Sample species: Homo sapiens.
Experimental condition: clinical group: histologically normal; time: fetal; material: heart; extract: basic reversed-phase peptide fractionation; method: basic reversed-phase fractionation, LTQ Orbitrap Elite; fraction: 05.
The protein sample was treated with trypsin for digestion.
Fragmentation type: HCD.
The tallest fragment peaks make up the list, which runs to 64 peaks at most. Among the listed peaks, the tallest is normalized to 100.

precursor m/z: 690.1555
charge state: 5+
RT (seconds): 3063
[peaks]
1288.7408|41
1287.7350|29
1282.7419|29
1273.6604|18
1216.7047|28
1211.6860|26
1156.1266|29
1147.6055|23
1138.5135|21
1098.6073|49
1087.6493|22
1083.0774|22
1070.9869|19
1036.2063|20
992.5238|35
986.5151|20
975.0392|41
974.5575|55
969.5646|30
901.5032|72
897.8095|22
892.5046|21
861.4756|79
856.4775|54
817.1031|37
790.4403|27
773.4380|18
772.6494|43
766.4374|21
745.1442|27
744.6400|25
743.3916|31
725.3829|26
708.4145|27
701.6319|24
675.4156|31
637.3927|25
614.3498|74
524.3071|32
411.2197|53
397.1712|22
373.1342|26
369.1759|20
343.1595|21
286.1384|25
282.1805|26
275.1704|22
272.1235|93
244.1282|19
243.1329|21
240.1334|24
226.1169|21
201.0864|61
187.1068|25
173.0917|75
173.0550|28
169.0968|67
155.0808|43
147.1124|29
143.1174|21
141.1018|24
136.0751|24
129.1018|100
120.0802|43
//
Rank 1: GDVAEGDLIEHFSQFGTVEKAEIIADKQSGKK (confident, 99%)
PTMs: none | Formula: C151H240N40O52 | Error: +1.3 ppm | Source protein: Heterogeneous nuclear ribonucleoprotein A0 (HNRNPA0, Q13151) | Organism: Homo sapiens | Observed mass: 3445.741 Da
Identified fragments: 129.1018 (y1-H2O), 272.1235 (b3), 861.4756 (y8), 901.5032 (y17++), 974.5575 (y9), 120.0802 (F immonium), 1288.7408 (y12 13C), 975.0392 (y18++), 992.5238 (y27+++), 675.4156 (y6), 147.1124 (y1), 1287.7350 (y12), 1156.1266 (y21++), 173.0550 (b2), 1216.7047 (y11), 708.4145 (y13++), 790.4403 (y7), 373.1342 (internal-AEGD), 286.1384 (internal-DVA), 1147.6055 (y21-NH3++), 1087.6493 (y10), 892.5046 (y17-H2O++), 343.1595 (b4), 244.1282 (a3)